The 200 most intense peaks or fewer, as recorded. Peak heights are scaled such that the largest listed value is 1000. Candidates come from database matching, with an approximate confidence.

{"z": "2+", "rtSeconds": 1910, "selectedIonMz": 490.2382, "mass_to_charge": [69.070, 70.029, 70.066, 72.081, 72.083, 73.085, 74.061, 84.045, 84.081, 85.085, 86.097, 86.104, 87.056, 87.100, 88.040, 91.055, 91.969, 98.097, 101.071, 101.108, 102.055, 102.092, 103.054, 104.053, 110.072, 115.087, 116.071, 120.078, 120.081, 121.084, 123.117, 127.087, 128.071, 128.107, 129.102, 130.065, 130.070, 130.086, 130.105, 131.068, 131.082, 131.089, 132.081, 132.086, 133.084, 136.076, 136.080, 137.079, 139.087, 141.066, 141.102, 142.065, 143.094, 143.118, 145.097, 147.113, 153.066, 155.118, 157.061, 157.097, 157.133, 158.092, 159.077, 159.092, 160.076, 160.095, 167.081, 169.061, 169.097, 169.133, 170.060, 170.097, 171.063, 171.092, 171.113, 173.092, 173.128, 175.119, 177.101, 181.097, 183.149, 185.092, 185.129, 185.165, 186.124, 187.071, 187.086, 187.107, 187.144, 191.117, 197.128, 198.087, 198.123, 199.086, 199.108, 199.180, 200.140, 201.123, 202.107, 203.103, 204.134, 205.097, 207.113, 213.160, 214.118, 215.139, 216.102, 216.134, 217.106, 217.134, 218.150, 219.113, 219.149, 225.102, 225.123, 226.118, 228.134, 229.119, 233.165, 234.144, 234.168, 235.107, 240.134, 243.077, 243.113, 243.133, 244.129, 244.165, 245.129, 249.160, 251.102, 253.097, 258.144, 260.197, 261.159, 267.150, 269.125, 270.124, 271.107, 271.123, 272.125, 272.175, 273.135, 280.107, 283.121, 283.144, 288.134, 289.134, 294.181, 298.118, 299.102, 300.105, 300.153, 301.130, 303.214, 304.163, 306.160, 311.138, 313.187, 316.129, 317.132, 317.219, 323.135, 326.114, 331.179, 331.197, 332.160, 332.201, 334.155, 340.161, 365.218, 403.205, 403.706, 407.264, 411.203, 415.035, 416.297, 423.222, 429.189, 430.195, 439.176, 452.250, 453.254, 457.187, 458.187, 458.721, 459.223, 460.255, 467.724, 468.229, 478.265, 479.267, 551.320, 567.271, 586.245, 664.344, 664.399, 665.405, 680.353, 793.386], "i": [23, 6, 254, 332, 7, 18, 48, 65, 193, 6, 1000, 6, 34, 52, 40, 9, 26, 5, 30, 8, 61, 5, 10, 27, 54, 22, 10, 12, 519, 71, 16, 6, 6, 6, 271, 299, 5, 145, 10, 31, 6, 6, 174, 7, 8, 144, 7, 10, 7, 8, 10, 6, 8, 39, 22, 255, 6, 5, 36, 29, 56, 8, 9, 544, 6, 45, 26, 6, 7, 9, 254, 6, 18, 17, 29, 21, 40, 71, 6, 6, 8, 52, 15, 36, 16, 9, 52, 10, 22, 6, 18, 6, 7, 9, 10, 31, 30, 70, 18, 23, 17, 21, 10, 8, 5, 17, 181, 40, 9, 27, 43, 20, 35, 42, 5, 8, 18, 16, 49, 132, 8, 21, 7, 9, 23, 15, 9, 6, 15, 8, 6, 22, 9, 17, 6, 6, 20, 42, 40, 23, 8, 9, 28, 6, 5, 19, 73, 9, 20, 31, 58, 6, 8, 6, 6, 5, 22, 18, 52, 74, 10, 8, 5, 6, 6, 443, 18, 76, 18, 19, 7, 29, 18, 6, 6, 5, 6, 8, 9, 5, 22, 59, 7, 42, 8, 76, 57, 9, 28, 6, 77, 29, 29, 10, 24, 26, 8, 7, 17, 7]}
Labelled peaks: 70.066 imm. P, 84.045 imm. E-18, 84.081 imm. K-17, 85.085 imm. K-17 iso1, 101.108 imm. K, 102.055 imm. E, 120.081 imm. F, 121.084 imm. F iso1, 129.102 y1-18, 130.086 y1-17, 147.113 y1, 159.092 imm. W, 160.095 imm. W iso1, 216.134 y2-18, 234.144 y2, 288.134 a2, 289.134 a2 iso1, 298.118 b2-18, 313.187 y3-18, 316.129 b2, 317.132 b2 iso1, 331.197 y3, 332.160 internal-FPS, 332.201 y3 iso1, 460.255 y4-18, 478.265 y4, 479.267 y4 iso1, 664.344 y5, 793.386 y6
Candidate: WEWFPSK (confidence 98%)
Modifications: none
Elemental formula: C50H62N10O11
Mass error: +1.9 ppm
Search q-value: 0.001
Observed mass: 978.462 Da
Residues whose order the peaks leave open: none

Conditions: Enzyme used for proteolysis: trypsin. Run on Q Exactive, fragmented with HCD.